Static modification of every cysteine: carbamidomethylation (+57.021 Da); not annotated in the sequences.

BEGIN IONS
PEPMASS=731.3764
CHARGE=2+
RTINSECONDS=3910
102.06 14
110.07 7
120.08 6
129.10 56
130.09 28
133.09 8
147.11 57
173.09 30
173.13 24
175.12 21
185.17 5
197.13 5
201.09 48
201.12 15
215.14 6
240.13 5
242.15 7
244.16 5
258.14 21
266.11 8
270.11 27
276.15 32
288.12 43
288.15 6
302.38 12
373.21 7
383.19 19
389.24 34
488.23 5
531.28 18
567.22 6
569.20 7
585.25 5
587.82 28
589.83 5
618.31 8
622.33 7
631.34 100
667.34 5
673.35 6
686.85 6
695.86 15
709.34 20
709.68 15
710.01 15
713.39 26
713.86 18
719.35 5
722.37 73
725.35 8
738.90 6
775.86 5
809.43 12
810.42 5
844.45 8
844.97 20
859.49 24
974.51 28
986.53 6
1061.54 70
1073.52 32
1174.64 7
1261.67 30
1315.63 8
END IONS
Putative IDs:
  AESLSDKLNDLEK, probability 0.99
Chemical formula: C61H104N16O25; Theoretical neutral mass: 1460.7359 Da; Share of listed intensity explained: 78%; Bond coverage: 10 of 12; From protein: Citron Rho-interacting kinase (CIT, O14578); Protein positions: 1114-1126; Organism: Homo sapiens; Neutral mass: 1460.738 Da; Order taken from the database: K7-L8, N9-D10
Marked peaks: y1+ at 147.11 | y2+ at 276.15 | y3+ at 389.24 | y5+ at 618.31 | y7+ at 859.49 | y8+ at 974.51 | y9+ at 1061.54 | y9++ at 531.28 | y10+ at 1174.64 | y10++ at 587.82 | y11+ at 1261.67 | y11++ at 631.34 | y12++ at 695.86 | b2+ at 201.09 | b3+ at 288.12 | b5+ at 488.23 | b8+ at 844.45 | b10+ at 1073.52 | b12+ at 1315.63 | y1-H2O+ at 129.10 | y1-NH3+ at 130.09 | y2-H2O+ at 258.14 | y6-H2O+ at 713.39 | y11-H2O++ at 622.33 | y12-H2O++ at 686.85 | b3-H2O+ at 270.11 | b4-H2O+ at 383.19 | b6-H2O+ at 585.25 | a2+ at 173.09 | precursor-H2O++ at 722.37 | SL-CO internal at 173.13 | SL internal at 201.12 | imm. E at 102.06

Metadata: Source species: Homo sapiens. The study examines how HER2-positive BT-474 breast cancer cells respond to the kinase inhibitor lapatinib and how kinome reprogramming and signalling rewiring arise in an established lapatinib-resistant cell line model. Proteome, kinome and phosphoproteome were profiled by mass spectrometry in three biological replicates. The sample: material: cultured breast cancer cells. The digestion used trypsin. Fragmentation method: HCD.